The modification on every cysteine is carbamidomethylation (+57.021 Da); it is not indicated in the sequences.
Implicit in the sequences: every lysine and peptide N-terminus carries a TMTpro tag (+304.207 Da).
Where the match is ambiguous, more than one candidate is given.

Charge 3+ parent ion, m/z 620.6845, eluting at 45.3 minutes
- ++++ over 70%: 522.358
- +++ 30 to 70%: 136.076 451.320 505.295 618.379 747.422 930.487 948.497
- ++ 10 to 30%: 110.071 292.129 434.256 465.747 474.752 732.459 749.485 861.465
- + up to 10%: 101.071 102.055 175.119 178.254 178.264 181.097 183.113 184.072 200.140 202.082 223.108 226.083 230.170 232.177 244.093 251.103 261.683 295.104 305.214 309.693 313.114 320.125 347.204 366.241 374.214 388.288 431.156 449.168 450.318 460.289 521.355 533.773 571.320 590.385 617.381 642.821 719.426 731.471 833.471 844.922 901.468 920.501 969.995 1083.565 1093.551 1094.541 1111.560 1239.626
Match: EAIENSYQVAK (confident)
Precursor mass error: +1.7 ppm | Cleavages seen: 10 of 10 | From protein: Carnitine O-palmitoyltransferase 1, muscle isoform (Cpt1b, Q924X2) | Taxon: Mus musculus | Order not shown by the fragments: none
Peak identities: Q immonium at 101.071, E immonium at 102.055, Y immonium at 136.076, int NS-H2O at 184.072, int NS at 202.082, int SY-CO at 223.108, int EN-H2O at 226.083, int EN at 244.093, int SY at 251.103, y2 2+ at 261.683, int YQ at 292.129, tag ion at 305.214, b1 at 434.256, y1 at 451.320, b2 at 505.295, y2 at 522.358, a3 at 590.385, b3 at 618.379, a4 at 719.426, y4-H2O at 731.471, y4-NH3 at 732.459, b4 at 747.422, y4 at 749.485, a5 at 833.471, b5 at 861.465, a6 at 920.501, b6-H2O at 930.487, b6 at 948.497, a7 at 1083.565, b7-H2O at 1093.551, b7-NH3 at 1094.541, b7 at 1111.560, b8 at 1239.626

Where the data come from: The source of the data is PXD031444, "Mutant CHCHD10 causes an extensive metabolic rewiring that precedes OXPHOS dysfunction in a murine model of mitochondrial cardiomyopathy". Organism: Mus musculus. Protease used: trypsin. Tandem mass spectra were obtained on Orbitrap Fusion Lumos by means of HCD fragmentation.